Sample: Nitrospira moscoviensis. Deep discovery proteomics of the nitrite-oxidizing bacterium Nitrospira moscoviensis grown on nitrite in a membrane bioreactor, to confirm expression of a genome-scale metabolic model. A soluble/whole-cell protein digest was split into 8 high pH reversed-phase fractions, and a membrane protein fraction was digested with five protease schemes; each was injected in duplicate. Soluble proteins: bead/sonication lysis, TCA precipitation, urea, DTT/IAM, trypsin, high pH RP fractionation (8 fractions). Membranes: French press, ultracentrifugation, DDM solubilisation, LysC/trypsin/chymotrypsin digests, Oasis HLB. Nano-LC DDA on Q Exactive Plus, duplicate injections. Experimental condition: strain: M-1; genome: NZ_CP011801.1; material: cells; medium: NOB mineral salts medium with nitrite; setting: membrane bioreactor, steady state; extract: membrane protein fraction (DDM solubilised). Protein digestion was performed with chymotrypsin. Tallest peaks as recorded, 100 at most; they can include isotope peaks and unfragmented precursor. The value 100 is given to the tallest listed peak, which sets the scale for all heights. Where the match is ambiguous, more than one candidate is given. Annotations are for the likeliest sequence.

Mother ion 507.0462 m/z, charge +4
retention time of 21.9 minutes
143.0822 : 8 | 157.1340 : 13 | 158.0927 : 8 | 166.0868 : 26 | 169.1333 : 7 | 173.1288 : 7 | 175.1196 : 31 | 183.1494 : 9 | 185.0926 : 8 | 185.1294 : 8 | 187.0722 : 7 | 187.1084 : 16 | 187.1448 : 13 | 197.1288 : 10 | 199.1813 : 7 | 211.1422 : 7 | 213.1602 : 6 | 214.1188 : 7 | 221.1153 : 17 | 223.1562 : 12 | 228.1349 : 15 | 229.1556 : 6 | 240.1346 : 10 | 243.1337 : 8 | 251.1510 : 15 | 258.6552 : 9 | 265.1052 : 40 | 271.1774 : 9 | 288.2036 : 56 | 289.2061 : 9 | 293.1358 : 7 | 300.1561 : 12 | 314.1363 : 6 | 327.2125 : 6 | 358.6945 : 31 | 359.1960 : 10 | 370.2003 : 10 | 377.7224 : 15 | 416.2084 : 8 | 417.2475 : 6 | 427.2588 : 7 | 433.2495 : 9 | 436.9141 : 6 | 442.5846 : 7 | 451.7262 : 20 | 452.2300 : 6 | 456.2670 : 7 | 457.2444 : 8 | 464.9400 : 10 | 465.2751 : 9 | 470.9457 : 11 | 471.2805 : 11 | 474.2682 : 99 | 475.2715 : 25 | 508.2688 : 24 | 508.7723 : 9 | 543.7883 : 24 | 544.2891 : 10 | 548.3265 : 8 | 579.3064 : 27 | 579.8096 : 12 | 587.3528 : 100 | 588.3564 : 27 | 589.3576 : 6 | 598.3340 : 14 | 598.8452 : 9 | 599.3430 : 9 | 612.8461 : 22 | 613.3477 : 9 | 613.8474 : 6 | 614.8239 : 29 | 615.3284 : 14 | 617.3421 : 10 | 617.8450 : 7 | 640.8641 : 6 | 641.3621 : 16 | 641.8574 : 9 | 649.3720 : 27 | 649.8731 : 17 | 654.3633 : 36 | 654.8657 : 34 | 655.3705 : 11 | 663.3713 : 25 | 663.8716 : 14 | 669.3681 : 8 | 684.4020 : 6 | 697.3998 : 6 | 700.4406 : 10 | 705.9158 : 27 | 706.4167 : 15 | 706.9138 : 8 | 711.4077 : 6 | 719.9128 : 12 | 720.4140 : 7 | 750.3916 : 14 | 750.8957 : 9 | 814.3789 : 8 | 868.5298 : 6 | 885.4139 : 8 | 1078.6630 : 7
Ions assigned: 158.0927 y1-17; 175.1196 y1; 187.0722 internal-GE; 228.1349 internal-AVG; 243.1337 internal-EL; 271.1774 y2-17; 288.2036 y2; 289.2061 y2 iso1; 300.1561 internal-LGE; 327.2125 b3; 377.7224 b7^2; 417.2475 y3; 427.2588 b8^2; 442.5846 b13^3; 457.2444 y4-17; 474.2682 y4; 475.2715 y4 iso1; 548.3265 b11^2; 587.3528 y5; 588.3564 y5 iso1; 589.3576 y5 iso2; 598.3340 b6; 599.3430 b6 iso1; 612.8461 b12^2; 613.3477 b12^2 iso1; 613.8474 b12^2 iso2; 654.3633 b13-18^2; 654.8657 b13-18^2 iso1; 655.3705 b13-18^2 iso2; 663.3713 b13^2; 663.8716 b13^2 iso1; 700.4406 y6; 705.9158 y13-17^2; 706.4167 y13-17^2 iso1; 706.9138 y13-17^2 iso2; 711.4077 b14-17^2; 719.9128 b14^2; 720.4140 b14^2 iso1
Putative peptide: RVAVGDRVKGGETILGELR (firm, 99%)
Mods: none | Molecular formula: C86H153N29O27 | Precursor error: +3.3 ppm | Backbone bonds with an ion: 12 of 18 | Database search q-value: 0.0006 | Protein: Phosphatidylserine decarboxylase proenzyme (psd, A0A0K2G8J0) | Protein positions: 198-216 | Species: Nitrospira moscoviensis